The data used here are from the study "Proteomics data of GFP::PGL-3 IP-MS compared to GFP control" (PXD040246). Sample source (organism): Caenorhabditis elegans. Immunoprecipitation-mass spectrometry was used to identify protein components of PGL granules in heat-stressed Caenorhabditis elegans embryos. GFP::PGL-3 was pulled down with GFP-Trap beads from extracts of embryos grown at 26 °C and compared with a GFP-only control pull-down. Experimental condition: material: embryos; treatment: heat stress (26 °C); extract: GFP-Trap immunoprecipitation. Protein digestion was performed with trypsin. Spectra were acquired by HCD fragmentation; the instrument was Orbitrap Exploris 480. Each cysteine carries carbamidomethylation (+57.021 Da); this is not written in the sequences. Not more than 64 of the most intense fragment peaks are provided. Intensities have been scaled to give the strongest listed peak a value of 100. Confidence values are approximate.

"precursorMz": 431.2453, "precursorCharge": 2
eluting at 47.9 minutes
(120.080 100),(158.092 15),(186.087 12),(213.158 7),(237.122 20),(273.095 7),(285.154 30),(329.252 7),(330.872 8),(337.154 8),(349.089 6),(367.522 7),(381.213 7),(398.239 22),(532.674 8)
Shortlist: {"NAVLVQFA": "95%"}
Modifications: none; Precursor error: +0.5 ppm; Share of listed intensity explained: 81%; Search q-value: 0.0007; Protein match: Methylcrotonoyl-CoA carboxylase subunit alpha, mitochondrial (mccc-1, O45430)
Peak labels: 237.12 -> y2; 186.09 -> b2; 285.15 -> b3; 398.24 -> b4; 381.21 -> b4-NH3; 158.09 -> a2; 213.16 -> int. VL; 120.08 -> imm. F